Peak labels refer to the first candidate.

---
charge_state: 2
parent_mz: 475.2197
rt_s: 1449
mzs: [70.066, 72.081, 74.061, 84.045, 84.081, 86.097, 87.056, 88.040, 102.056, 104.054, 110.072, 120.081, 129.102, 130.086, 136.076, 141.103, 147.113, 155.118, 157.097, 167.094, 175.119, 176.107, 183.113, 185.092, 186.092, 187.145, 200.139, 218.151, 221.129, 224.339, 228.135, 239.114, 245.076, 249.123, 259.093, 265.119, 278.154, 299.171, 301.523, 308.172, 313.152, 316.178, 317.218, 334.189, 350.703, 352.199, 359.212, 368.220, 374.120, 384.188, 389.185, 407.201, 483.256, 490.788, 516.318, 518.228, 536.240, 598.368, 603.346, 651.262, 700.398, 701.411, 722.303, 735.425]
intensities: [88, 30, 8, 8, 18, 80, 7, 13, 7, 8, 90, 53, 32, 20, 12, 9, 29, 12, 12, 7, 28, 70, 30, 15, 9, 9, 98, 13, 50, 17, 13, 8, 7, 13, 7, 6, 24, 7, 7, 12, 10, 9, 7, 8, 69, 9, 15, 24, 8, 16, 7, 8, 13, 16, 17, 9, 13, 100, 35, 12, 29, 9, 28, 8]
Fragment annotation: 147.113 is y1; 278.154 is y2; 407.201 is y3; 536.240 is y4; 651.262 is y5; 722.303 is y6; 228.135 is b2; 299.171 is b3; 129.102 is y1-H2O; 130.086 is y1-NH3; 389.185 is y3-H2O; 518.228 is y4-H2O; 87.056 is a1; 200.139 is a2; 374.120 is DEE internal; 84.045 is imm E-H2O; 84.081 is imm K-NH3; 86.097 is imm L/I; 88.040 is imm D; 102.056 is imm E; 104.054 is imm M
Best candidate: NLADEEMK
Estimated probability: 99%
Modified residues: none; Elemental formula: C38H64N10O16S; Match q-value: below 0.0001; Observed mass: 948.425 Da
Probable co-eluting peptide: FTPSGAAVAK, 2+, precursor 474.76. Ions: 218.151 is y2; 249.123 is b2; 317.218 is y3; 516.318 is y6; 603.346 is y7; 700.398 is y8

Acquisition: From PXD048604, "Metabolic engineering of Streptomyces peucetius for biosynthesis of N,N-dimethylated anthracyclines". Taxonomy: Streptomyces peucetius subsp. caesius. Protease used: trypsin. Fragment spectra were generated by HCD and measured on Q Exactive HF.